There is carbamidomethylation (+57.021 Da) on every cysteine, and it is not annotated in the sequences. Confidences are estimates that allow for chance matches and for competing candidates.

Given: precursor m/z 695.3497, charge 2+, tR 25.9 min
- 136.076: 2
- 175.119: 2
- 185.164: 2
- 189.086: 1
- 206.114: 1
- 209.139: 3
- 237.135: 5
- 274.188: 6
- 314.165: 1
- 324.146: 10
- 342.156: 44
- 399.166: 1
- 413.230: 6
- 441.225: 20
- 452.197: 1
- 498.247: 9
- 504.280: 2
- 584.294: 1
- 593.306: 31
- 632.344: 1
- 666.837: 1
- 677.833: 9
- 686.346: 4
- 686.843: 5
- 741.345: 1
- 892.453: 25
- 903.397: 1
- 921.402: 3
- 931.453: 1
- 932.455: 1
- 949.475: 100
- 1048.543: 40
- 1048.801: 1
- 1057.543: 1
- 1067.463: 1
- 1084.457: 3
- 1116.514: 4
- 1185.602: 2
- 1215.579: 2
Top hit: GFHVGPYQTEVR (confidence 99%)
PTMs: none; Precursor error: +0.8 ppm; Matched intensity: 92%; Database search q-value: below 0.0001; Organism: Ferrimicrobium acidiphilum
Assigned peaks: Y immonium = 136.076, y1 = 175.119, int HV-CO = 209.139, int HV = 237.135, y2 = 274.188, a3 = 314.165, b3-H2O = 324.146, b3 = 342.156, a4 = 413.230, b4 = 441.225, b5 = 498.247, y4 = 504.280, y10-H2O^2+ = 584.294, y10^2+ = 593.306, y11^2+ = 666.837, precursor-H2O^2+ = 686.346, precursor-NH3^2+ = 686.843, y7 = 892.453, y8-NH3 = 932.455, y8 = 949.475, y9 = 1048.543, b10 = 1116.514, y10 = 1185.602, b11 = 1215.579

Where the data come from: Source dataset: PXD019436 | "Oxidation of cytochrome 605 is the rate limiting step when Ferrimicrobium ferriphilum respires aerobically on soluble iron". This sample is of Ferrimicrobium acidiphilum DSM 19497 origin. Recorded for this sample: strain: DSM 19497; material: cells. The digesting enzyme was trypsin. Mass spectrometer: Orbitrap Fusion. Fragmentation method: HCD.